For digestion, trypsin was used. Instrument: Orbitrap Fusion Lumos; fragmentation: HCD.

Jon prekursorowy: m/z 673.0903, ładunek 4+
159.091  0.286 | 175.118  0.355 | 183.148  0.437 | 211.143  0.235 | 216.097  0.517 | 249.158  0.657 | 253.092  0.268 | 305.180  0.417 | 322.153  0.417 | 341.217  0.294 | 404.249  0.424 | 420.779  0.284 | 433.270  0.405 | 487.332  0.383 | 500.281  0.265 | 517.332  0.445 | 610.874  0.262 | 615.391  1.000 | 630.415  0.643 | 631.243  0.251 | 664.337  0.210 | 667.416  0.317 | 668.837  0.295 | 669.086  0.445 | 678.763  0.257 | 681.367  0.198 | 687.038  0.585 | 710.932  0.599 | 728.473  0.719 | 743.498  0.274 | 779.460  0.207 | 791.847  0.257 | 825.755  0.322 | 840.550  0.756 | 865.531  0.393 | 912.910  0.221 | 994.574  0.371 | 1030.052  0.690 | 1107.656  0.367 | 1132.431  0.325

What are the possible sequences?
TNYDHPSAMDHSLLLEHLQALKR (0.99)

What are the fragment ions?
615.391 is y5; 728.473 is y6; 1030.052 is y18(2+); 710.932 is y12(2+); 687.038 is y18(3+); 216.097 is b2; 669.086 is parent-NH3(4+) isotope; 433.270 is y7(2+); 865.531 is y7; 487.332 is y4; 994.574 is y8; 1107.656 is y9; 175.118 is y1; 1132.431 is b10; 667.416 is y11(2+); 668.837 is parent-NH3(4+); 253.092 is int(DH); 610.874 is y10(2+); 678.763 is b12(2+); 791.847 is b14(2+); 631.243 is b5; 912.910 is b16(2+); 779.460 is y13(2+)

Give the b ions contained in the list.
b2, b5, b10, b12, b14 and b16.